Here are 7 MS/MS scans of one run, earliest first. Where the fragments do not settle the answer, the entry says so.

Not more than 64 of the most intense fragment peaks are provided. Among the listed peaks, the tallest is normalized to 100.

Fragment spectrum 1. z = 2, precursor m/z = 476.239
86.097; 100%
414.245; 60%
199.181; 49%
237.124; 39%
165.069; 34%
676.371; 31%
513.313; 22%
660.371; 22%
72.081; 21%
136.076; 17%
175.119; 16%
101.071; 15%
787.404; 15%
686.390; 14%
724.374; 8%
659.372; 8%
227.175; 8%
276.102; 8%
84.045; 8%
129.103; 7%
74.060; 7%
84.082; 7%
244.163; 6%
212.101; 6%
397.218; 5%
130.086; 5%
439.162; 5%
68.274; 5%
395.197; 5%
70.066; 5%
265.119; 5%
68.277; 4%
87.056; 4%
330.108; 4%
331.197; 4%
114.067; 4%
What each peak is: P immonium = 70.066; V immonium = 72.081; Q-NH3 immonium = 84.045; Q immonium = 101.071; Y immonium = 136.076; y1 = 175.119; b2-CH4SO = 212.101; b2 = 276.102; y4-NH3 = 397.218; y4 = 414.245; b3 = 439.162; y5 = 513.313; y6 = 676.371; y7-NH3 = 787.404
Possible peptides:
1) M[Oxidation]QYVPAAR (almost certain, 99%)

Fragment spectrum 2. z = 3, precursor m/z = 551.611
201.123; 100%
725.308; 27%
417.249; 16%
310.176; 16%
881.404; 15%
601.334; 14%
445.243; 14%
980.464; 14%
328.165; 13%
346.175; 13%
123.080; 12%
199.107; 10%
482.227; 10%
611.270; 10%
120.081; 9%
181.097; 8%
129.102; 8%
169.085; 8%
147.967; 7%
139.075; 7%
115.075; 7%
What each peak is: F immonium = 120.081; y1-H2O = 129.102; internal-PT-H2O = 181.097; internal-PT = 199.107; a2 = 201.123; y2 = 310.176; internal-PTF-H2O = 328.165; internal-PTF = 346.175; internal-PTFV = 445.243; y4 = 482.227; internal-PTFVVG = 601.334; y5 = 611.270; y6 = 725.308; y8 = 881.404; y9 = 980.464
Possible peptides:
1) DIPTFVVGVNEGDYK (highly likely, 90%)

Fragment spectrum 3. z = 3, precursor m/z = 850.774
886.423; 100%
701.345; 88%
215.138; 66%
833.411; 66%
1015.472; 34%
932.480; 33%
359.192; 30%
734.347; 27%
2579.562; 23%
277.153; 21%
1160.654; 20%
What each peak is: b2 = 215.138; internal-YL = 277.153; y3 = 359.192; y7 = 701.345; y10 = 886.423; y11 = 1015.472
Possible peptides:
1) TLIPPAGAAPGDVVYLEGGAPSASPDK (about even, 60%)
2) something unlisted (about even, 40%)

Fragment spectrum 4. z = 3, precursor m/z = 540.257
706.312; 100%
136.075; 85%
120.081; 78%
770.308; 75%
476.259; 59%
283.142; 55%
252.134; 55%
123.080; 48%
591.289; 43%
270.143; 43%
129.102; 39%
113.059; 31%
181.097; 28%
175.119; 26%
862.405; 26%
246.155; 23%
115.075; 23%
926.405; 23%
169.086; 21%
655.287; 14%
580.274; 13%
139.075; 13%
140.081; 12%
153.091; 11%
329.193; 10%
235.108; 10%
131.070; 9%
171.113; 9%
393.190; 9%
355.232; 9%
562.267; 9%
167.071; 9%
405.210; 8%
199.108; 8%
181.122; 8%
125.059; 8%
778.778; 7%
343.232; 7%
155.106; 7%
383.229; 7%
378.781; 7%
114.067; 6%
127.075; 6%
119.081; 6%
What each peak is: F immonium = 120.081; Y immonium = 136.075; y1 = 175.119; y2 = 246.155; internal-PTA-H2O = 252.134; internal-PTA = 270.143; a2 = 283.142; y3-CH4SO = 329.193; internal-PTAL = 383.229; y3 = 393.190; y4-CH4SO = 476.259; b5-H2O = 562.267; b5 = 580.274; y5-CH4SO = 591.289; y5 = 655.287; y6-CH4SO = 706.312; y6 = 770.308; y8-CH4SO = 862.405; y8 = 926.405
Possible peptides:
1) YFPTALGVDDFM[Oxidation]AR (almost certain, 99%)

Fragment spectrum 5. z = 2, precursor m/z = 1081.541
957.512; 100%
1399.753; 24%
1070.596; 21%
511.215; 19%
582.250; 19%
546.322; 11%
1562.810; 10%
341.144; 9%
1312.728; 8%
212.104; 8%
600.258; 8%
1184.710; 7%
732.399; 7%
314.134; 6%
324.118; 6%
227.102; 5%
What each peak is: b2 = 212.104; internal-PE = 227.102; internal-PES = 314.134; b3-NH3 = 324.118; b3 = 341.144; b5-H2O = 511.215; y6 = 546.322; b6-H2O = 582.250; b6 = 600.258; y7 = 732.399; y9 = 957.512; y10 = 1070.596; y12 = 1312.728; y13 = 1399.753; y14 = 1562.810
Possible peptides:
1) NPESTAYSELLPQWTAAGVK (highly likely, 90%)

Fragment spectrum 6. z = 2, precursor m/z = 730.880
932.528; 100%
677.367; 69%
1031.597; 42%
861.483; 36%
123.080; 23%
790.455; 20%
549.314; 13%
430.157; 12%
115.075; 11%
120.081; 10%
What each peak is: F immonium = 120.081; b5 = 430.157; y5 = 549.314; y7 = 677.367; y8 = 790.455; y9 = 861.483; y10 = 932.528; y11 = 1031.597
Possible peptides:
1) GGDEAVAALGAVFGAR (highly likely, 90%)

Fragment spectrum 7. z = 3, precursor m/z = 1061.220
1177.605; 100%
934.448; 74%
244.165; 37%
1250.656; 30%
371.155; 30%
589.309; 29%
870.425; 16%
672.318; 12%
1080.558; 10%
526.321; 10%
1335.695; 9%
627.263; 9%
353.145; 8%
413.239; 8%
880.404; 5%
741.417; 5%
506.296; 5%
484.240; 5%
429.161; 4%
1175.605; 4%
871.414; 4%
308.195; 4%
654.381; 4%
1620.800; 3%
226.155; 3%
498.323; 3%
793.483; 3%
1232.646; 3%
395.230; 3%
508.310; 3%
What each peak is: y2-H2O = 226.155; y2 = 244.165; internal-PLP = 308.195; internal-ASPD = 371.155; b4-H2O = 395.230; b4 = 413.239; internal-PESD = 429.161; internal-PASDL = 484.240; internal-PPLPT = 506.296; b5-H2O = 508.310; b5 = 526.321; y11++ = 589.309; internal-PTPESD = 627.263; b7 = 654.381; y6 = 672.318; b8 = 741.417; y8 = 870.425; y10 = 1080.558; y11 = 1177.605; b13-H2O = 1232.646; b13 = 1250.656; y13 = 1335.695; b17 = 1620.800
Possible peptides:
1) ELLGIGASPDSPLPASDLLSAPPLPTPESDPK (highly likely, 90%)

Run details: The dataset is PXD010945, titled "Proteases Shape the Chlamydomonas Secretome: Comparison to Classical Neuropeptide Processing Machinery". Source organism: Chlamydomonas reinhardtii. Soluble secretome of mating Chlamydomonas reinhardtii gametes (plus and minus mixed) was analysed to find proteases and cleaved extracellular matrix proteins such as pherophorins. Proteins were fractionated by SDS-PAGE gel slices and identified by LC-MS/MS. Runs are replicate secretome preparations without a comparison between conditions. The peptides come from proteins digested with trypsin. Spectra were acquired on Orbitrap Fusion.